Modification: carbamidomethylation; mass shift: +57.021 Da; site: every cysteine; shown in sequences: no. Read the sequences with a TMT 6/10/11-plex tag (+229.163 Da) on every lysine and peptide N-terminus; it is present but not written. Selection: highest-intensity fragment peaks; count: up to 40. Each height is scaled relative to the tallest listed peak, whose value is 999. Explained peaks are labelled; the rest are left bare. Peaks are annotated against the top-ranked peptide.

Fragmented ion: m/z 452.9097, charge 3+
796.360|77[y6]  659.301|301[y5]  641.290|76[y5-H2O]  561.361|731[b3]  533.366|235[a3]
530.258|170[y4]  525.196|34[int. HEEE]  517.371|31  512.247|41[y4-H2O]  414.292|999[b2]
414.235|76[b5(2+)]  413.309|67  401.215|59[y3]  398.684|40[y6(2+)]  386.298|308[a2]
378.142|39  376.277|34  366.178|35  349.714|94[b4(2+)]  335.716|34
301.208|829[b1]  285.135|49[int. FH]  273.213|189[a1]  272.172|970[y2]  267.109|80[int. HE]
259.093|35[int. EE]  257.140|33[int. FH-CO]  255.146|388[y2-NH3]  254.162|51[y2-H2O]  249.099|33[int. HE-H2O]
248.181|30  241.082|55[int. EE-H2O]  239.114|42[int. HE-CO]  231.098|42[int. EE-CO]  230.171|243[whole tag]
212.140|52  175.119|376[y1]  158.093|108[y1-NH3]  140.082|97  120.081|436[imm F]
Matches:
1. AIFHEEEPR (almost certain)
Elemental formula: C58[13C]4H94N15[15N]O18
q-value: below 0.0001
Precursor neutral mass: 1355.707 Da

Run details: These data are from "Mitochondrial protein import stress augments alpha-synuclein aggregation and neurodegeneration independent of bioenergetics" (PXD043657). This one is from Mus musculus. Experimental condition: material: spinal cord, Triton X-100 insoluble fraction; extract: 0.5% Triton X-100 insoluble fraction. The digestion used trypsin. These spectra were measured on Orbitrap Fusion Lumos.